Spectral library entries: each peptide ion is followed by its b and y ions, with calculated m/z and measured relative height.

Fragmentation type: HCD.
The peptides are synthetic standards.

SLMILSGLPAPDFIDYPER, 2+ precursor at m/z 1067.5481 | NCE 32
```text
175.119 4 (y1)
201.123 12 (b2)
304.162 1 (y2)
332.164 28 (b3)
401.214 12 (y3)
445.248 13 (b4)
558.332 4 (b5)
564.278 41 (y4)
576.272 2 (y9 2+)
645.364 1 (b6)
660.317 1 (y11 2+)
679.305 4 (y5)
702.385 9 (b7)
792.389 2 (y6)
815.470 3 (b8)
939.457 14 (y7)
1054.484 1 (y8)
1151.537 10 (y9)
1222.574 3 (y10)
1319.627 100 (y11)
1432.711 4 (y12)
1489.732 10 (y13)
1576.764 12 (y14)
1689.848 5 (y15)
```

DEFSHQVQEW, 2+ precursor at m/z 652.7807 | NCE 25
```text
205.097 89 (y1)
245.077 25 (b2)
334.140 25 (y2)
372.651 1 (b6 2+)
392.145 4 (b3)
422.185 4 (b7 2+)
462.198 12 (y3)
479.177 1 (b4)
486.215 15 (b8 2+)
530.746 2 (y8 2+)
550.736 19 (b9 2+)
561.267 1 (y4)
616.236 9 (b5)
689.325 1 (y5)
744.295 36 (b6)
826.384 5 (y6)
843.363 84 (b7)
913.416 7 (y7)
971.422 95 (b8)
1060.485 9 (y8)
1100.464 100 (b9)
```

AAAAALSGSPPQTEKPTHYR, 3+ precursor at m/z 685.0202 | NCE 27
```text
143.081 6 (b2)
175.119 1 (y1)
214.119 21 (b3)
285.156 22 (b4)
338.182 1 (y2)
356.193 22 (b5)
469.277 12 (b6)
516.267 1 (y8 2+)
556.309 5 (b7)
613.330 1 (b8)
628.823 2 (y10 2+)
673.342 7 (y5)
677.349 50 (y11 2+)
700.362 1 (b9)
720.865 12 (y12 2+)
749.376 50 (y13 2+)
792.892 100 (y14 2+)
801.437 2 (y6)
849.434 55 (y15 2+)
884.952 33 (y16 2+)
920.471 10 (y17 2+)
930.479 1 (y7)
955.990 5 (y18 2+)
1031.527 1 (y8)
1256.638 2 (y10)
1353.691 2 (y11)
```

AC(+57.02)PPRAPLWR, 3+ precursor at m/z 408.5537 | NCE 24
```text
175.119 1 (y1)
232.075 7 (b2)
286.171 1 (y4 2+)
361.198 1 (y2)
399.740 1 (y6 2+)
448.267 4 (y7 2+)
474.282 1 (y3)
496.793 100 (y8 2+)
571.335 1 (y4)
576.808 2 (y9 2+)
642.372 1 (y5)
```

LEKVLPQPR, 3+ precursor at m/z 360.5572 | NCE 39
```text
175.119 100 (y1)
243.134 7 (b2)
272.172 48 (y2)
371.229 5 (b3)
400.230 6 (y3)
470.297 6 (b4)
497.283 39 (y4)
610.367 8 (y5)
709.436 10 (y6)
```

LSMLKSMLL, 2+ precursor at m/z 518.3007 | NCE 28
```text
132.102 29 (y1)
201.123 100 (b2)
245.186 9 (y2)
332.164 5 (b3)
418.243 2 (y7 2+)
573.343 3 (b5)
591.353 8 (y5)
704.438 14 (y6)
791.415 19 (b7)
835.478 19 (y7)
904.499 20 (b8)
922.510 17 (y8)
```

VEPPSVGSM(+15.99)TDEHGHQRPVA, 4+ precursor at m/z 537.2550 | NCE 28
```text
229.118 21 (b2)
286.176 1 (y3)
382.712 1 (y7 2+)
416.202 1 (y11 3+)
442.277 1 (y4)
451.241 3 (y8 2+)
465.214 3 (y12 3+)
494.225 4 (y13 3+)
510.256 4 (b5)
513.232 4 (y14 3+)
515.763 6 (y9 2+)
546.255 1 (y15 3+)
570.336 2 (y5)
573.276 7 (y10 2+)
575.265 1 (y16 3+)
607.616 16 (y17 3+)
609.324 2 (b6)
623.800 19 (y11 2+)
639.967 100 (y18 3+)
666.346 2 (b7)
697.318 5 (y12 2+)
707.395 1 (y6)
740.833 3 (y13 2+)
753.378 1 (b8)
764.416 2 (y7)
769.344 10 (y14 2+)
818.878 2 (y15 2+)
862.394 2 (y16 2+)
910.921 3 (y17 2+)
```

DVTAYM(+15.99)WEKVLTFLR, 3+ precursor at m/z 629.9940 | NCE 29
```text
175.119 4 (y1)
215.103 30 (b2)
288.203 1 (y2)
316.150 7 (b3)
435.271 7 (y3)
438.787 1 (y7 2+)
536.319 19 (y4)
596.348 5 (y9 2+)
649.403 17 (y5)
669.866 11 (y10 2+)
748.472 11 (y6)
751.397 44 (y11 2+)
786.916 37 (y12 2+)
837.440 100 (y13 2+)
876.567 9 (y7)
1005.609 8 (y8)
1012.408 1 (b8)
1191.688 10 (y9)
1239.571 1 (b10)
1338.724 1 (y10)
```

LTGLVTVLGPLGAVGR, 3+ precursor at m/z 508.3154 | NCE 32
```text
175.119 12 (y1)
215.139 10 (b2)
232.140 7 (y2)
272.160 6 (b3)
286.679 1 (y6 2+)
331.209 12 (y3)
335.206 34 (y7 2+)
363.716 8 (y8 2+)
385.245 2 (b4)
402.246 13 (y4)
420.259 2 (y9 2+)
459.267 100 (y5)
484.313 2 (b5)
572.352 33 (y6)
669.404 31 (y7)
684.429 4 (b7)
726.426 44 (y8)
839.510 27 (y9)
854.535 3 (b9)
1039.626 1 (y11)
1121.693 1 (b12)
```

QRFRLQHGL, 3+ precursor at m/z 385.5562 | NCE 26
```text
132.102 33 (y1)
189.123 51 (y2)
294.672 7 (b4 2+)
326.182 8 (y3)
351.214 7 (b5 2+)
415.243 84 (b6 2+)
435.751 5 (y7 2+)
454.241 3 (y4)
483.773 100 (b7 2+)
512.283 99 (b8 2+)
829.479 7 (b6)
```

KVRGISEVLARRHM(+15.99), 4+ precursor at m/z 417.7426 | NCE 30
```text
166.053 7 (y1)
221.150 1 (b4 2+)
277.692 2 (b5 2+)
303.112 2 (y2)
321.208 1 (b6 2+)
343.679 1 (y5 2+)
385.730 1 (b7 2+)
400.221 9 (y6 2+)
435.264 1 (b8 2+)
449.756 17 (y7 2+)
455.953 3 (b12 3+)
480.933 12 (y12 3+)
501.639 3 (b13 3+)
513.956 100 (y13 3+)
554.377 1 (b5)
557.793 22 (y9 2+)
614.335 1 (y10 2+)
642.846 2 (y11 2+)
683.425 1 (b12 2+)
770.452 1 (b7)
```